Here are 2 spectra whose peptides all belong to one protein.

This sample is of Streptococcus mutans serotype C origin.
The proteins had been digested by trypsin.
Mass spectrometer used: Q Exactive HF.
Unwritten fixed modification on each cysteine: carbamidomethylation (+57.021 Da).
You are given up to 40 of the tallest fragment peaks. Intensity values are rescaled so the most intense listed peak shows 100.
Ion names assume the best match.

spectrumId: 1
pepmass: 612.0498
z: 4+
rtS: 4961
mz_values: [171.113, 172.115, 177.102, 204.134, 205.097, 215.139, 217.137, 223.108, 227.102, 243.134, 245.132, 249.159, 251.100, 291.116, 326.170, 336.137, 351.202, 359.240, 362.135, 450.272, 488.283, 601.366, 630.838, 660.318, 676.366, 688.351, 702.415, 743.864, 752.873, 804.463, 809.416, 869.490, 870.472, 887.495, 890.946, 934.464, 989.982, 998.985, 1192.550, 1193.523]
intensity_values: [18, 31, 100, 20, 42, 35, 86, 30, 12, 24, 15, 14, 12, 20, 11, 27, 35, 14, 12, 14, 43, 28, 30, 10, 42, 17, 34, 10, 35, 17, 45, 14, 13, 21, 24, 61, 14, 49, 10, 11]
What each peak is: a2 (177.102), y2 (204.134), b2 (205.097), int(IE-CO) (215.139), int(MI-CO) (217.137), int(SY-CO) (223.108), int(PE) (227.102), int(IE) (243.134), int(MI) (245.132), int(SY) (251.100), int(PEV) (326.170), b3 (336.137), y3 (351.202), y4 (450.272), y11++ (630.838), y6 (676.366), y12++ (688.351), y13-H2O++ (743.864), y13++ (752.873), y7 (804.463), y14++ (809.416), y15++ (890.946), y16++ (934.464), y17-H2O++ (989.982), y17++ (998.985)
Top candidate: GFMIESYLEDGRQDKPEVFGK - 0.99
Further peaks fit a co-eluting peptide: VATSIYGTIKPDPTLGQTIEIAR/4 at m/z 611.84, with b2 (171.113), y3 (359.240), y4 (488.283), y5 (601.366), y6 (702.415), y8 (887.495)

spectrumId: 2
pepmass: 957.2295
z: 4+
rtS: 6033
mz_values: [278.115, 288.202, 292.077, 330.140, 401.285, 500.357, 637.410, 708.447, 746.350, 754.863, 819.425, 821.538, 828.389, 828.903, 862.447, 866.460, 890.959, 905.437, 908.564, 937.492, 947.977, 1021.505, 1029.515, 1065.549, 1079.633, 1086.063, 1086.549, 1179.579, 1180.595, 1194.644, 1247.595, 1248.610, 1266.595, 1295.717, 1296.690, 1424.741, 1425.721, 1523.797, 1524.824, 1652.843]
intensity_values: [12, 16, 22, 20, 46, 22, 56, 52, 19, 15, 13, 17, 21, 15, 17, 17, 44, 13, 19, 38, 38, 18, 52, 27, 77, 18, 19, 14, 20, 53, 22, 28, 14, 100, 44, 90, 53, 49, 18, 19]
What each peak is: y2 (288.202), int(QNS) (330.140), y3 (401.285), y4 (500.357), y5 (637.410), y6 (708.447), b14-NH3++ (746.350), b14++ (754.863), y7 (821.538), b15++ (828.389), y16++ (862.447), b8 (866.460), y17++ (890.959), y8 (908.564), b9 (937.492), y18++ (947.977), y19++ (1029.515), b10 (1065.549), y10 (1079.633), y20++ (1086.063), b11 (1179.579), y11 (1194.644), b12-H2O (1248.610), y12 (1295.717), y13 (1424.741), y14 (1523.797), y15 (1652.843)
Top candidate: VM(+15.99)LNALHAAQNSQNFIYNGAEVETDGNSLAHVILR - 0.99

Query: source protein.
Phospho-2-dehydro-3-deoxyheptonate aldolase (IGS65_009270, A0AAX1K274).

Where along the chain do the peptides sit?
VMLNALHAAQNSQNFIYNGAEVETDGNSLAHVILR (190-224), GFMIESYLEDGRQDKPEVFGK (298-318).

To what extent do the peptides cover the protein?
56 of 344 residues (16%).